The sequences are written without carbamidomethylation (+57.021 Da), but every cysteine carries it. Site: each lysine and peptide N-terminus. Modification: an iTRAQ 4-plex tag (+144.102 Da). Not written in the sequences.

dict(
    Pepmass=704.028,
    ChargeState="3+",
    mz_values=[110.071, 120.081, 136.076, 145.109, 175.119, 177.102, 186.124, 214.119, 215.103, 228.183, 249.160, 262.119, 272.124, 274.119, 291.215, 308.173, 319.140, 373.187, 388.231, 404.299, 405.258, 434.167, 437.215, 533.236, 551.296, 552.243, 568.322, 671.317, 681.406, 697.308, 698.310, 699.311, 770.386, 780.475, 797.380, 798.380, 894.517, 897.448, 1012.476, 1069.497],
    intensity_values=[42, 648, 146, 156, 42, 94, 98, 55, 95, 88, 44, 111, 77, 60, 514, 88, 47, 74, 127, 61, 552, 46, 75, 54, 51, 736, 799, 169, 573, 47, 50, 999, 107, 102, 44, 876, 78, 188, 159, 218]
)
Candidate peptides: {"YEDFVVDGFNVLYNK": "99%"}
PTMs: only the fixed ones | Elemental formula: C94[13C]6H144N20[15N]2O28 | Explained intensity: 92% | Backbone bonds with an ion: 14 of 14 | Source protein: Pyridoxal-dependent decarboxylase domain-containing protein 1 (Pdxdc1, Q99K01) | Protein positions: 158-172 | Taxon: Mus musculus | Neutral mass: 2109.062 Da
Fragment ions: 291.215: y1; 405.258: y2; 568.322: y3; 681.406: y4; 780.475: y5; 894.517: y6; 308.173: b1; 437.215: b2; 552.243: b3; 699.311: b4; 798.380: b5; 897.448: b6; 1012.476: b7; 1069.497: b8; 388.231: y2-NH3; 551.296: y3-NH3; 671.317: a4; 770.386: a5; 186.124: internal-NV-CO; 214.119: internal-NV; 215.103: internal-VD; 262.119: internal-FN; 272.124: internal-VDG; 319.140: internal-GFN; 434.167: internal-DGFN; 120.081: F immonium; 136.076: Y immonium; 145.109: tag ion

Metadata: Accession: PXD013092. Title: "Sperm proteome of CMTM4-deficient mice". Organism of origin: Mus musculus. Sample conditions: material: sperm; itraq mix: Cmtm4 knockout and wild type. Peptides were produced with trypsin as the protease. Acquisition was done on Q Exactive.